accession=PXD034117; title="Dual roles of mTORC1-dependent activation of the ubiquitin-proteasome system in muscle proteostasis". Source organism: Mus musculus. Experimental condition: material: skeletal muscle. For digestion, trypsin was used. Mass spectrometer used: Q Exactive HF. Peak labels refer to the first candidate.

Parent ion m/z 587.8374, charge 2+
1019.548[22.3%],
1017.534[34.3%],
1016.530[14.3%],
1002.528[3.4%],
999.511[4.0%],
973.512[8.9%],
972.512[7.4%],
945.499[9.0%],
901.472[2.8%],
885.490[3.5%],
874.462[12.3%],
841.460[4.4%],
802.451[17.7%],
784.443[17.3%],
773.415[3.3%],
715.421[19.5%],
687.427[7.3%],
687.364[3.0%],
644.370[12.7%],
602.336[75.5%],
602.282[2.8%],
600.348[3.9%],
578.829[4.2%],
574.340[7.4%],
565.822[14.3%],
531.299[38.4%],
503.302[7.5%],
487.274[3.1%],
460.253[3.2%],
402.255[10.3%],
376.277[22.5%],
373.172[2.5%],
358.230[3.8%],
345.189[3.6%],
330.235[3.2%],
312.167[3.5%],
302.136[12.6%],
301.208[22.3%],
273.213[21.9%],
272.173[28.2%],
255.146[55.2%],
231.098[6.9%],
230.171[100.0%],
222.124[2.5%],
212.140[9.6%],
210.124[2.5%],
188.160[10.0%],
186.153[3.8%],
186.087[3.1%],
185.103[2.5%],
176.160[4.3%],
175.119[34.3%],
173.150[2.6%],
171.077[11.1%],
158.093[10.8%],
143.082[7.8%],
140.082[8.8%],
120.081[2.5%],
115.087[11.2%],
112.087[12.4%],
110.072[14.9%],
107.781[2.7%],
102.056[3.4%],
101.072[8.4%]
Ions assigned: {"Imm-E": 102.06, "Imm-R-NH3": 112.09, "y1-NH3": 158.09, "y1": 175.12, "tag ion": 230.17, "int. TE": 231.10, "y2-NH3": 255.15, "y2": 272.17, "a1": 273.21, "b1": 301.21, "int. TEA": 302.14, "b2": 402.26, "y4": 460.25, "a3": 503.30, "b3": 531.30, "a4": 574.34, "parent-H2O 2+": 578.83, "b4": 602.34, "y6": 644.37, "a5": 687.43, "b5": 715.42, "y7": 773.42, "b6-H2O": 784.44, "b6": 802.45, "y8": 874.46, "b7-H2O": 885.49}
Peptide candidates:
* [+229.1629]-ATEAISTPR	firm, 99%
Mods: a TMT 6/10/11-plex tag on the N-terminus
Formula: C47[13C]4H88N13[15N]O17
Precursor error: +3.9 ppm
From protein: Xin actin-binding repeat-containing protein 2 (Xirp2, Q4U4S6)
Protein positions: 2333-2341
Taxon: Mus musculus
Residues the ladder does not order: none